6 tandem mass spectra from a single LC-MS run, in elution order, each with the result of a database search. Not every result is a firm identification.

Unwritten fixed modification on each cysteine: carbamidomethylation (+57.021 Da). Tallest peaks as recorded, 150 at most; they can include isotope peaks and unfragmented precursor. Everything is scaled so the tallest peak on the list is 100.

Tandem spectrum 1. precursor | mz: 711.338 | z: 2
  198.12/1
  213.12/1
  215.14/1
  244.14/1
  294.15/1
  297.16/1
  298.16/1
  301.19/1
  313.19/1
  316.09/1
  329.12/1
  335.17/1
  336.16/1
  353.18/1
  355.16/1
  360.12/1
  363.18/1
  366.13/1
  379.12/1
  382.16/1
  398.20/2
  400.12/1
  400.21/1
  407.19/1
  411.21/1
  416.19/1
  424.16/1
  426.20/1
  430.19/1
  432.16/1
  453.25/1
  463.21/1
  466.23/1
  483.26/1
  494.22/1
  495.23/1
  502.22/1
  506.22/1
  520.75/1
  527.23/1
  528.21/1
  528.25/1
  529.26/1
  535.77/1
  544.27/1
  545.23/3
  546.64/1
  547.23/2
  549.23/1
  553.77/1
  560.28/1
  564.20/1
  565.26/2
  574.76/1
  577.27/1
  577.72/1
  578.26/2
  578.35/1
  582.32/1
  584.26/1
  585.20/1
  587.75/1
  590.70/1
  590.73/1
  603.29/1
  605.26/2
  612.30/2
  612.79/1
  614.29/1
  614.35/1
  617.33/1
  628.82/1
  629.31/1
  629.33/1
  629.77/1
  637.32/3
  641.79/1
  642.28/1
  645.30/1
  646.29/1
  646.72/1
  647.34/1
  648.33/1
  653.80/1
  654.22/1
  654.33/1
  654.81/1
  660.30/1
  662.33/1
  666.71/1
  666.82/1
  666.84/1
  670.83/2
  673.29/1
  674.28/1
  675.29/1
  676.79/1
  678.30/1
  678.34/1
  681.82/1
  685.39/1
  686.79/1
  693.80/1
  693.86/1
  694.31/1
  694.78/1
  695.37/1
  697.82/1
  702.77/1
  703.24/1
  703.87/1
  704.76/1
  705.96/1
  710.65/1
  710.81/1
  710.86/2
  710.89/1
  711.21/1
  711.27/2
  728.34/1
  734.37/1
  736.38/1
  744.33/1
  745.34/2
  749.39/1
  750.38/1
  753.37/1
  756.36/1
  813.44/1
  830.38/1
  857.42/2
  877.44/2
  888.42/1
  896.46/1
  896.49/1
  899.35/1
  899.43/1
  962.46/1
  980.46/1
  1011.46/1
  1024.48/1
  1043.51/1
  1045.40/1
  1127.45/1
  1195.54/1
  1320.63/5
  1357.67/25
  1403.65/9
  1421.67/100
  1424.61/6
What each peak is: 294.15: y2 +M[Oxidation]K, 494.22: y4 +EA, 565.26: y5 +A, 678.34: y6 +L, 749.39: y7 +A, 877.44: y9 +GA, 1024.48: y10 +M[Oxidation], 612.30: y12 2+ +AQ, 1320.63: y13 +P, 398.20: b4, 545.23: b5 +M[Oxidation], 673.29: b7 +GA, 744.33: b8 +A, 857.42: b9 +L, 301.19: y3-CH4SO, 614.35: y6-CH4SO, 813.44: y9-CH4SO, 603.29: y12-H2O 2+, 527.23: b5-H2O, 528.21: b5-NH3, 1421.67: precursor, 612.79: y12 2+ isotope
Putative IDs:
#1 TPAQM[Oxidation]GAALAEAM[Oxidation]K: 0.90
Formula: C58H100N16O21S2 | Source protein: Succinate--CoA ligase [ADP-forming] subunit alpha (sucD, B2UMH4) | Taxon: Akkermansia muciniphila

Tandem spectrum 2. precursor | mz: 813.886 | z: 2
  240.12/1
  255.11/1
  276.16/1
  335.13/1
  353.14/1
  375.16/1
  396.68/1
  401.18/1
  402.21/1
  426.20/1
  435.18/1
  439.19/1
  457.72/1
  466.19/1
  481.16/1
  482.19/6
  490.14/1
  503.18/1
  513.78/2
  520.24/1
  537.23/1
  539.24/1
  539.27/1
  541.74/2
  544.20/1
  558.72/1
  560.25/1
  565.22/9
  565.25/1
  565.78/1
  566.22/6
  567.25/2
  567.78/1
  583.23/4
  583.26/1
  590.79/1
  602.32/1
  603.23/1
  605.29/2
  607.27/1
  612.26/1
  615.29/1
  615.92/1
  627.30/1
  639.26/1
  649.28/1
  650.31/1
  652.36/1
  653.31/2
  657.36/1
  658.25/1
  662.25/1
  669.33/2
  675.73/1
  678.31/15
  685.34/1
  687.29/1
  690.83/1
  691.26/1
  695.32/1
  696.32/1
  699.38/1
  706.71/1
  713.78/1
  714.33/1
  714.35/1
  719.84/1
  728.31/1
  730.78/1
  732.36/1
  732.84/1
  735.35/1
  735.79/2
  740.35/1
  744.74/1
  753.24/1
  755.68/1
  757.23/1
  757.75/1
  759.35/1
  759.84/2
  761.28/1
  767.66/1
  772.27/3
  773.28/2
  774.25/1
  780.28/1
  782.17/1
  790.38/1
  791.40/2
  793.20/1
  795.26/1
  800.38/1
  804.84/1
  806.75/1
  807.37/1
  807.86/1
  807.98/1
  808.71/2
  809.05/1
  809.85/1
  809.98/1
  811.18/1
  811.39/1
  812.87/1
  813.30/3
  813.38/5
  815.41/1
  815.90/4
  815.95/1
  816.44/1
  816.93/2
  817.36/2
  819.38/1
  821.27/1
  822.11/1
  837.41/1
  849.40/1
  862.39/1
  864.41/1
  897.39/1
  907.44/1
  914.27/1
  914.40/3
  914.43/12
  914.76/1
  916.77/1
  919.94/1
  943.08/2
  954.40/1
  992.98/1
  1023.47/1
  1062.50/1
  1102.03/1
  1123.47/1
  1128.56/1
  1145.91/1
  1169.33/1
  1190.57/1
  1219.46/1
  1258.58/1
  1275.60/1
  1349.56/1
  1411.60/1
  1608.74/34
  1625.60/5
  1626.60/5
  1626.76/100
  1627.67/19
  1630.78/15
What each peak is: 276.16: y2 +TR, 520.24: y4 +DE, 649.28: y5 +E, 817.36: y7 +PA, 914.43: y8 +P, 457.72: y8 2+, 1128.56: y10 +TL, 907.44: b9, 897.39: y8-NH3, 353.14: b4-NH3, 482.19: b5-NH3, 583.23: b6-NH3, 696.32: b7-NH3, 1626.76: precursor
Putative IDs:
#1 QPSGETLPPAEDETR: 0.90
Formula: C67H107N19O28 | Source protein: Uncharacterized protein (Amuc_1485, B2UL34) | Taxon: Akkermansia muciniphila

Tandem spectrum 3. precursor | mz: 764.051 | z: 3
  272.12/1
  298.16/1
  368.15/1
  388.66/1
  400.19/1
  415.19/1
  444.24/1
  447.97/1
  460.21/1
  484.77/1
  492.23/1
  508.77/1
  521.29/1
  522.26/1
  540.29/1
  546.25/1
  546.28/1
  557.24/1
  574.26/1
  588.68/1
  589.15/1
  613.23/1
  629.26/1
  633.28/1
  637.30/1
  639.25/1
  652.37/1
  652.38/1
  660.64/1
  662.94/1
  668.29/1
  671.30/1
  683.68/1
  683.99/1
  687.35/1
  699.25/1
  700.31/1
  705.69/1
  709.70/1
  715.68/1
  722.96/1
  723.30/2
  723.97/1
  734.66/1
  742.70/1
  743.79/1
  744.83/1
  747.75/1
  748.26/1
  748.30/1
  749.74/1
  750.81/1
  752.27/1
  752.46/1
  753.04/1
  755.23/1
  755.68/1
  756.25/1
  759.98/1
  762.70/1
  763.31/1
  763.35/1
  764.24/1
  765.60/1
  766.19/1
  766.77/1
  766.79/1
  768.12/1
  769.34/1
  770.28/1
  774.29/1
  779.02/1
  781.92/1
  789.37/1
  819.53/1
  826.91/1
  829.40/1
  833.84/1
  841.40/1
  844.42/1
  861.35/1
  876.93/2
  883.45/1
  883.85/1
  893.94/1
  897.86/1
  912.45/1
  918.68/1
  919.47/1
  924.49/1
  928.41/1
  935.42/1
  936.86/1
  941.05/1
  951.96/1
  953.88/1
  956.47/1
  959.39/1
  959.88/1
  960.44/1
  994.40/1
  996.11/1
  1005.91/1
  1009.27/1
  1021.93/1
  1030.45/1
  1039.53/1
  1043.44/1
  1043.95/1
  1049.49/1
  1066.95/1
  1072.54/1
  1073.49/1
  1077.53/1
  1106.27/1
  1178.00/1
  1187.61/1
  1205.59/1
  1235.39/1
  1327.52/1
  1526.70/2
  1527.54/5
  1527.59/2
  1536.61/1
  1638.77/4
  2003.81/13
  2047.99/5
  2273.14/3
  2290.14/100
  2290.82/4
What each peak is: 1638.77: y14, 2047.99: y18, 652.38: b7, 826.91: b15 2+, 883.45: b16 2+ +I, 1072.54: b20 2+, 521.29: b6-H2O, 522.26: b6-NH3, 1077.53: b11-NH3, 2290.14: precursor
Putative IDs:
#1 GGKPQAIPESERECLISGFSK: 0.60

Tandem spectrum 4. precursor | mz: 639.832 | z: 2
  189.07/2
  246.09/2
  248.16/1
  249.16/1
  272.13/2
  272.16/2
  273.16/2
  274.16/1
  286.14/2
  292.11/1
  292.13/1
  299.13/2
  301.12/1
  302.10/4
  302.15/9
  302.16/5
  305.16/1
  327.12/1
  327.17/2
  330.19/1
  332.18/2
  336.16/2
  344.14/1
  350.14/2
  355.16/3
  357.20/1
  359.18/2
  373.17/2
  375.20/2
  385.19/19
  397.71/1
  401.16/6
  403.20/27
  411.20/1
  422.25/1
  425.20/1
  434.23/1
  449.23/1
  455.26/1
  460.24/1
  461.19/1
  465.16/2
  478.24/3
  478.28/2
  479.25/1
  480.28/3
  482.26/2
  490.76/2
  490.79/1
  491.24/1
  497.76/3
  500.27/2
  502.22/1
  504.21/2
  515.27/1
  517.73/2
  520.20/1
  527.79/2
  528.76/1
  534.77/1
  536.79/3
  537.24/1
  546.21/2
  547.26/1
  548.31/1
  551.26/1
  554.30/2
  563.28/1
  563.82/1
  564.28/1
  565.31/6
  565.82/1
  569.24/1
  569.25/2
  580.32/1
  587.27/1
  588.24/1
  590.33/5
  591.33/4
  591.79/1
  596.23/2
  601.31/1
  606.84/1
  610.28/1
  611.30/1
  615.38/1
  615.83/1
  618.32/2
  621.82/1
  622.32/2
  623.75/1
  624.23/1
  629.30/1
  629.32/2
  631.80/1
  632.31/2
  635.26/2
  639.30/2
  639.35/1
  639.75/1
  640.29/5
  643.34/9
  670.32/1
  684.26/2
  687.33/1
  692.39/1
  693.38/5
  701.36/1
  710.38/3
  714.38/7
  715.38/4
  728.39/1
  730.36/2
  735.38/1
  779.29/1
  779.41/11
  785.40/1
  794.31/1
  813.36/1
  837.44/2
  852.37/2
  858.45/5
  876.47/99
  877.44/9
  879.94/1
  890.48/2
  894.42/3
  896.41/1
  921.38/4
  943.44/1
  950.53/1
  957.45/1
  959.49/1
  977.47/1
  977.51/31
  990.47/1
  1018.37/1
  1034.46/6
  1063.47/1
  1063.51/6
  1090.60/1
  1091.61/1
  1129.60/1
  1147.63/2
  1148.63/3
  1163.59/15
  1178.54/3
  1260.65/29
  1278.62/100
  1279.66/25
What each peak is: 248.16: y2 +TK, 692.39: y6, 779.41: y7 +S, 876.47: y8 +P, 977.51: y9 +T, 1090.60: y10 +L, 1147.63: y11 +G, 189.07: b2 +MG, 302.15: b3 +L, 403.20: b4 +T, 460.24: y4-H2O, 858.45: y8-H2O, 959.49: y9-H2O, 536.79: y10-H2O 2+, 1129.60: y11-H2O, 565.31: y11-H2O 2+, 385.19: b4-H2O, 670.32: b7-H2O, 274.16: a3, 272.16: internal GLT, 286.14: internal TPS, 500.27: internal PSTIT, 629.32: internal PSTITE, 1091.61: y10 isotope, 1148.63: y11 isotope
Putative IDs:
#1 MGLTPSTITETK: 0.99
Formula: C54H95N13O20S | Source protein: beta-N-acetylhexosaminidase (Amuc_2019, B2UP58) | Taxon: Akkermansia muciniphila
Apparently also in the isolation window: VDGEYAYGYLK, 2+, precursor 639.30. Ions: 272.13: b3, 401.16: b4, 480.28: y4, 635.26: b6, 643.34: y5, 714.38: y6, 877.44: y7, 1063.51: y9, 1178.54: y10

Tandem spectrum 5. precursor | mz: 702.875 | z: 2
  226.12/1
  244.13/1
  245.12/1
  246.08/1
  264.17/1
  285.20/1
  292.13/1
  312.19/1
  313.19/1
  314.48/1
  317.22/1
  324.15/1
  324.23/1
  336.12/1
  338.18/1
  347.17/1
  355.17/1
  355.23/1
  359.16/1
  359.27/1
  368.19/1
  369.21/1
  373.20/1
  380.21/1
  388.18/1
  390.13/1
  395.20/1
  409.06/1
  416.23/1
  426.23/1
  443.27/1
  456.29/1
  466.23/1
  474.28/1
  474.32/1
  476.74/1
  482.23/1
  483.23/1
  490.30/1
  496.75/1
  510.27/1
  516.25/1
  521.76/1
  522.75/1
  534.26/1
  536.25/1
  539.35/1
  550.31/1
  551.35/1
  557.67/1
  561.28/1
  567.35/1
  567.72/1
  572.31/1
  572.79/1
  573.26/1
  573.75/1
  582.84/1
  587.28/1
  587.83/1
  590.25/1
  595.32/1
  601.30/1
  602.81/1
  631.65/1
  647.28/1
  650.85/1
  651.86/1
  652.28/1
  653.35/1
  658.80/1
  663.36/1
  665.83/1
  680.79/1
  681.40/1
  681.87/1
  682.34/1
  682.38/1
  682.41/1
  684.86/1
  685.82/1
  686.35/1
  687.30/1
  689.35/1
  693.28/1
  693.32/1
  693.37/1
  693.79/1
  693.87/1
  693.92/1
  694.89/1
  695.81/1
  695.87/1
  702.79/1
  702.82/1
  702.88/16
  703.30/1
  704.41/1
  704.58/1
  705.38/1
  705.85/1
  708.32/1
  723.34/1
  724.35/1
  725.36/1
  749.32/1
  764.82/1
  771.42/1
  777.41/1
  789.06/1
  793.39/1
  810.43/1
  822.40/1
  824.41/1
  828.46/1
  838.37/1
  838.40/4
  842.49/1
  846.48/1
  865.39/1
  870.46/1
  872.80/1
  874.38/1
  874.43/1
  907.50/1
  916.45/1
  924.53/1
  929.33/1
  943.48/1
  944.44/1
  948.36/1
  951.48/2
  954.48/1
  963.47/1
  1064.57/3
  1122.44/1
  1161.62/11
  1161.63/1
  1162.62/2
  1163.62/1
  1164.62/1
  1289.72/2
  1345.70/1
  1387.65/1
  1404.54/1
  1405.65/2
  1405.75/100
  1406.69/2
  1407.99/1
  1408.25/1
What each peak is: 338.18: y2 +YR, 395.20: y3 +G, 482.23: y4 +S, 595.32: y5 +L, 724.35: y6 +E, 838.40: y7 +N, 951.48: y8 +L, 1064.57: y9 +L, 1161.62: y10 +P, 1289.72: y11 +K, 244.13: b2 +DK, 567.35: b5 +PLL, 681.40: b6 +N, 810.43: b7 +E, 572.31: y10-H2O 2+, 572.79: y10-NH3 2+, 226.12: b2-H2O, 324.15: b3-NH3, 550.31: b5-NH3, 539.35: a5, 693.87: precursor-H2O 2+, 702.88: precursor 2+, 483.23: y4 isotope, 1162.62: y10 isotope, 1163.62: y10 2nd isotope, 1164.62: y10 3rd isotope
Putative IDs:
#1 DKPLLNELSGYR: 0.99
Formula: C62H101N17O20 | Source protein: ATP-dependent zinc metalloprotease FtsH (ftsH, B2UMY1) | Taxon: Akkermansia muciniphila

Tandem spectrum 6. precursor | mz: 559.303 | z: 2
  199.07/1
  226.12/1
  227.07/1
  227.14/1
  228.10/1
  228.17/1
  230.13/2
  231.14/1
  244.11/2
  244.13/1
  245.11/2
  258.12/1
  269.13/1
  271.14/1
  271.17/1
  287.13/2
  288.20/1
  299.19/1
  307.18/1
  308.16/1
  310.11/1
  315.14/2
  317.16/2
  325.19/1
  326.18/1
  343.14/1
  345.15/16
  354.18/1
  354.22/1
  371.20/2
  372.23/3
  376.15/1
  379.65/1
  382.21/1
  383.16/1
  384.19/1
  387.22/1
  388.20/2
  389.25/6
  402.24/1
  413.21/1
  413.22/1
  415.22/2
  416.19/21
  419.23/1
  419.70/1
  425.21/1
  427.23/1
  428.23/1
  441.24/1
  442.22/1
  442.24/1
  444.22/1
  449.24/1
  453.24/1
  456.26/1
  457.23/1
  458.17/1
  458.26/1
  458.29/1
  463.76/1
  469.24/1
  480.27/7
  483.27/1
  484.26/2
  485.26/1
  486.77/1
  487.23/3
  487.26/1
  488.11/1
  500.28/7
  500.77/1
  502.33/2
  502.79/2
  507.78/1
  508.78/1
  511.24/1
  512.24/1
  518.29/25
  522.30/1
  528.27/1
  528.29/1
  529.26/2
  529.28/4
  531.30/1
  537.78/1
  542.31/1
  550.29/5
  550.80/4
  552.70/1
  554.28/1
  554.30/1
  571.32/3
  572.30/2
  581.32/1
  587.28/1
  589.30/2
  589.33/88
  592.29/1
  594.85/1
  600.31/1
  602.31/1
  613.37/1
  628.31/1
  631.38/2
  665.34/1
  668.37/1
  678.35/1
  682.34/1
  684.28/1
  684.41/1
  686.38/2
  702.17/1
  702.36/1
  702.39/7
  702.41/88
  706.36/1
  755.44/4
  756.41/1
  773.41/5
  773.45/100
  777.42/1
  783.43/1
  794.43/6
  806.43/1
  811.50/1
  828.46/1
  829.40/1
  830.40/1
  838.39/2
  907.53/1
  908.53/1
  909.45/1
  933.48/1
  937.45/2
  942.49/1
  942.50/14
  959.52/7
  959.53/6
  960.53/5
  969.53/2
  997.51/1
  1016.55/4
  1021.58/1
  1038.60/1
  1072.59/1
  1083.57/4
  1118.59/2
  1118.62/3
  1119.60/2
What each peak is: 389.25: y3 +TIR, 518.29: y4 +E, 589.33: y5 +A, 702.41: y6 +L, 773.45: y7 +A, 959.53: y8 +W, 480.27: y8 2+, 1016.55: y9 +G, 508.78: y9 2+, 345.15: b3 +TGW, 416.19: b4 +A, 529.28: b5 +L, 600.31: b6 +A, 271.17: y2-NH3, 372.23: y3-NH3, 500.28: y4-H2O, 571.32: y5-H2O, 572.30: y5-NH3, 684.41: y6-H2O, 755.44: y7-H2O, 756.41: y7-NH3, 942.50: y8-NH3, 317.16: a3, 388.20: a4, 550.29: precursor-H2O 2+, 244.11: internal GW, 258.12: internal WA, 315.14: internal GWA, 415.22: internal LAET, 428.23: internal GWAL, 442.24: internal WALA, 960.53: y8 isotope
Putative IDs:
#1 TGWALAETIR: 0.99
Formula: C50H80N14O15 | Source protein: Isoleucine--tRNA ligase (ileS, B2UM84) | Taxon: Akkermansia muciniphila

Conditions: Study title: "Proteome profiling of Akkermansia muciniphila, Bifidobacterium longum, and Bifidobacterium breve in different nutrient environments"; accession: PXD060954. Organism: Akkermansia muciniphila ATCC BAA-835. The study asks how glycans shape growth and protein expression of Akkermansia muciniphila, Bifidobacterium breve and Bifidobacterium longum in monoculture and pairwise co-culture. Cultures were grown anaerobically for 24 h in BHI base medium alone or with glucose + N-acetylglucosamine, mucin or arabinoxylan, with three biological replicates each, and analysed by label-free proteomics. The peptides result from digestion with trypsin. Analysis was carried out on timsTOF Pro.